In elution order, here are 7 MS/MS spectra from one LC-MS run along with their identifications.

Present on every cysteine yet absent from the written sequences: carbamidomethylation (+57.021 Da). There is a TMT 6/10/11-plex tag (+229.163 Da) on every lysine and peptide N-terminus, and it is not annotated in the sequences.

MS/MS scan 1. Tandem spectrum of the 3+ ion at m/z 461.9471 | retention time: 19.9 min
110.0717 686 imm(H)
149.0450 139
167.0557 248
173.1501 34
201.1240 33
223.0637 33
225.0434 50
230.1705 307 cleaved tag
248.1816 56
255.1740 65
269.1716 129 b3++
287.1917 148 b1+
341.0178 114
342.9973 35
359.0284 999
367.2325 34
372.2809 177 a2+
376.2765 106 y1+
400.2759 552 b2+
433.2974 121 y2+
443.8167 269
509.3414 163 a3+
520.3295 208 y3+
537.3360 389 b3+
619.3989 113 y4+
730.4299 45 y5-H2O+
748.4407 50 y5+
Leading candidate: GIHVEVSGK (secure)

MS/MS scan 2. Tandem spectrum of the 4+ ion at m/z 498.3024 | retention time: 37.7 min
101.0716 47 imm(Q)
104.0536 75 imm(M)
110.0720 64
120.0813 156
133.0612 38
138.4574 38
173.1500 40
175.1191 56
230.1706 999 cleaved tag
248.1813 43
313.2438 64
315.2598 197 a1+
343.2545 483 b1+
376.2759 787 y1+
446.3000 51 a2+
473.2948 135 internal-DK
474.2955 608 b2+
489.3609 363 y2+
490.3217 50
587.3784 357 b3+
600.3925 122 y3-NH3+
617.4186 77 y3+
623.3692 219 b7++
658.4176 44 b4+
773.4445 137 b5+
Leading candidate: IMLADKDQQLK (secure)

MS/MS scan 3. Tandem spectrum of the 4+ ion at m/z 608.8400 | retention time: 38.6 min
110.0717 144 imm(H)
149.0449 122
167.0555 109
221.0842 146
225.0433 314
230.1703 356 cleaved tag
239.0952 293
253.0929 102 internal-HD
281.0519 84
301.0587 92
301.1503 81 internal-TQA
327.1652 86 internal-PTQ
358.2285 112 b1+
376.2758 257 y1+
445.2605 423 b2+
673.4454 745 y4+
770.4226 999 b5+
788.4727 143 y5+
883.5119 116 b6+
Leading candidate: QSPIDIVPTQAQHDPSLK (probable)

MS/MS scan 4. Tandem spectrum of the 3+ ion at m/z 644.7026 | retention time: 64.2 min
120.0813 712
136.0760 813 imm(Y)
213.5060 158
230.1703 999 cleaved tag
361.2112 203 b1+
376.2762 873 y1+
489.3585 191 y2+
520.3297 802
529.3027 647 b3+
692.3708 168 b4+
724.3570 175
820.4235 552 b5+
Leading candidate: MPAYQPLVDQAIK (secure)

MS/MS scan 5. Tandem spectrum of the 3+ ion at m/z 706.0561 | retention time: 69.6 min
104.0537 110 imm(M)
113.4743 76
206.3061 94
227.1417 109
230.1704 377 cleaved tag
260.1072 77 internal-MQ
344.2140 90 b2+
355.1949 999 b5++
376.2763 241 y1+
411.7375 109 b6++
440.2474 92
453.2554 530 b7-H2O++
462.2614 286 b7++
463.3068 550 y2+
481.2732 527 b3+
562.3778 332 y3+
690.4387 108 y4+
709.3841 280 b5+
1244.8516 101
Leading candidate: GGHIDLTMLGAMQVSK (secure)

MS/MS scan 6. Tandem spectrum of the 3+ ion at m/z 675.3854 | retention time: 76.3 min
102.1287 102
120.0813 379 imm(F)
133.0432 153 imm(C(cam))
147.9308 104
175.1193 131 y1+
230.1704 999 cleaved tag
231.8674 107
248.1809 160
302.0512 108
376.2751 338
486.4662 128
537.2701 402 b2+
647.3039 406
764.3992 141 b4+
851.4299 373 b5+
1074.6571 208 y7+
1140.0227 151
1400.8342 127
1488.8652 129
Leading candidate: FCINSVALNFKPR (probable)

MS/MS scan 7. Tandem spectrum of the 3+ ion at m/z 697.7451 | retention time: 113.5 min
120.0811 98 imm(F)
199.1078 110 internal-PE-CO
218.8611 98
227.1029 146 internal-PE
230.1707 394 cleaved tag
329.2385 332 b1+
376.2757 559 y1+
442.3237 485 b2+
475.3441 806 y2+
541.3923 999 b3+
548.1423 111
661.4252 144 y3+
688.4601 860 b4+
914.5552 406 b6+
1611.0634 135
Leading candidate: VIVFPELSTNTWVK (secure)

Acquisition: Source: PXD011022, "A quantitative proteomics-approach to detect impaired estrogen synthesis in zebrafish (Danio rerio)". The sample was obtained from Danio rerio. Experimental condition: material: liver; time: 21 days exposure. Enzyme used for proteolysis: trypsin. Run on Q Exactive.